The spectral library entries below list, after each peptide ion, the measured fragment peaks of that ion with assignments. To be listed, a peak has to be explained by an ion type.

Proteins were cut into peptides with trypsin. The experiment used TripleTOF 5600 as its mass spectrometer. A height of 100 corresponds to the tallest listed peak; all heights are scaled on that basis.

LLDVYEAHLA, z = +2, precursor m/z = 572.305
110.07 ... 20 (imm H)
199.18 ... 23 (a2)
227.17 ... 22 (b2)
229.12 ... 7 (internal-LD)
338.14 ... 5 (internal-EAH)
340.20 ... 12 (y3)
342.20 ... 30 (b3)
364.15 ... 7 (internal-YEA)
411.23 ... 5 (y4)
413.27 ... 9 (a4)
441.27 ... 5 (b4)
507.21 ... 9 (internal-DVYE)
540.28 ... 10 (y5)
703.35 ... 32 (y6)
802.40 ... 18 (y7)
917.44 ... 100 (y8)
941.48 ... 2 (b8)
1030.50 ... 7 (y9)
Probability correct: 0.99

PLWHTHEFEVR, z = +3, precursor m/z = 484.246
158.09 ... 18 (y1-NH3)
159.09 ... 36 (imm W)
175.12 ... 31 (y1)
249.12 ... 46 (internal-EF-CO)
274.19 ... 54 (y2)
277.12 ... 20 (internal-EF)
324.15 ... 47 (internal-WH)
425.20 ... 17 (internal-WHT)
518.76 ... 27 (y8-H2O(2+))
550.30 ... 54 (y4)
620.80 ... 41 (y9(2+))
661.32 ... 19 (y5-H2O)
677.34 ... 9 (y10(2+))
679.35 ... 59 (y5)
816.39 ... 59 (y6)
917.44 ... 100 (y7)
Probability correct: 0.99